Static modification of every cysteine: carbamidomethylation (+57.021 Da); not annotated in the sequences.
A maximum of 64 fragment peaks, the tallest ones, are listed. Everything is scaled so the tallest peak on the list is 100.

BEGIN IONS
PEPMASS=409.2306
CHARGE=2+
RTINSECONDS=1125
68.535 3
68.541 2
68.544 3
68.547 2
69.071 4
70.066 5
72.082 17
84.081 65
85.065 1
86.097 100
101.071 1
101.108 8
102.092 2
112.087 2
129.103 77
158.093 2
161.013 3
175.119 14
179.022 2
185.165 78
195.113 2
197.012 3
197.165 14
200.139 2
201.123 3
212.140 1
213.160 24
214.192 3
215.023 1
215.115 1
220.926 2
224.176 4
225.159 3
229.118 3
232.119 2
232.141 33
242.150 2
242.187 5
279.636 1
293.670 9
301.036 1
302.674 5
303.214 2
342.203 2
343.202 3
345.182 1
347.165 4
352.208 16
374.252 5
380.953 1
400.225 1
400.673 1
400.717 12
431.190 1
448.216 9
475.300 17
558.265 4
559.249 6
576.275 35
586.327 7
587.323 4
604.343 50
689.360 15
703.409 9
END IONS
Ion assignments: 175.119 [y1] | 232.141 [y2] | 347.165 [y3] | 448.216 [y4] | 576.275 [y5] | 689.360 [y6] | 345.182 [y6 2+] | 242.187 [b2] | 158.093 [y1-NH3] | 215.115 [y2-NH3] | 431.190 [y4-NH3] | 558.265 [y5-H2O] | 559.249 [y5-NH3] | 279.636 [y5-H2O 2+] | 224.176 [b2-H2O] | 225.159 [b2-NH3] | 101.108 [a1] | 214.192 [a2] | 400.225 [p-H2O 2+] | 400.717 [p-NH3 2+] | 84.081 [Imm-K-NH3] | 86.097 [Imm-L/I] | 101.071 [Imm-Q] | 112.087 [Imm-R-NH3]
Rank 1: KIQTDGR - 99%
Molecular formula: C33H60N12O12; Calculated monoisotopic mass: 816.4454 Da; Precursor mass error: +1.6 ppm; Cleavages seen: 6 of 6; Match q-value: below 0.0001; Species: Staphylococcus aureus; Order taken from the database: none
Further peaks fit a co-eluting peptide: IVETAKR/2 at m/z 408.75, with 213.160 [b2] | 303.214 [y2] | 342.203 [b3] | 374.252 [y3] | 475.300 [y4] | 604.343 [y5] | 703.409 [y6]

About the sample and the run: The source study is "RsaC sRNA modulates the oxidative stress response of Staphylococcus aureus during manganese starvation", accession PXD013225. Sample: Staphylococcus aureus. Sample details: material: cytoplasmic proteins; method: label-free nanoLC-MS/MS. Enzyme used for proteolysis: trypsin.